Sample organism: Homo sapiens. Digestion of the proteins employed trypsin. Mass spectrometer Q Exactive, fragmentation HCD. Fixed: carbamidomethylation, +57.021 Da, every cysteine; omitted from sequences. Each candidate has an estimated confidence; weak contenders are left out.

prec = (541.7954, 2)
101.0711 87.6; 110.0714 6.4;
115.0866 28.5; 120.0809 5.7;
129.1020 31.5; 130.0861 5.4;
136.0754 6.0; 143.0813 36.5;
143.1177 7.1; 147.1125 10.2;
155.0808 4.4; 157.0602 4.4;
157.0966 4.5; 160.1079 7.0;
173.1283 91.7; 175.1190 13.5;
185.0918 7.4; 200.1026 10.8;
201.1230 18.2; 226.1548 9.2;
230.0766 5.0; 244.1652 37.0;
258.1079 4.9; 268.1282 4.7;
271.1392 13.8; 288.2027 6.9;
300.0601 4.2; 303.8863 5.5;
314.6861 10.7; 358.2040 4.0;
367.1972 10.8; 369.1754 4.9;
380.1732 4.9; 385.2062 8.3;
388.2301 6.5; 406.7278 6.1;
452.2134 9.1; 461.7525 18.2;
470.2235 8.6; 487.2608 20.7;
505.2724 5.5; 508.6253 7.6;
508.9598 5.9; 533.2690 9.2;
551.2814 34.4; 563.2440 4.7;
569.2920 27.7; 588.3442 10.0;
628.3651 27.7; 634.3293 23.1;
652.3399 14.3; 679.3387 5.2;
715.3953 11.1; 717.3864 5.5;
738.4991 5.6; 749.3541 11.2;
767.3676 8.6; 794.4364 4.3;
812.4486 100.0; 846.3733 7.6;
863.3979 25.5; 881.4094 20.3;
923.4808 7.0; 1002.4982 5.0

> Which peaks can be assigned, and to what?
y1 +K at 147.1125, y2 +P at 244.1652, y6 at 628.3651, y6^2+ at 314.6861, y7 +S at 715.3953, y7^2+ at 358.2040, y8 +P at 812.4486, y8^2+ at 406.7278, b2 +AA at 143.0813, b3 +Q at 271.1392, y1-18 at 129.1020, y1-17 at 130.0861, y2-18 at 226.1548, y8-18 at 794.4364, y9-17 at 923.4808, y9-18^2+ at 461.7525, a2 at 115.0866, int PSPS at 369.1754, int PSTV at 385.2062, int PSPST at 470.2235, int PSPSTV at 569.2920, immonium Q at 101.0711

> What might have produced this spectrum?
AAQPSPSTVPK (very strong)
Probably co-isolated: SLNDFTTQR (2+, m/z 541.27): y1 at 175.1190, b2 at 201.1230, y4 at 505.2724, y5 at 652.3399, y6 at 767.3676, y7 at 881.4094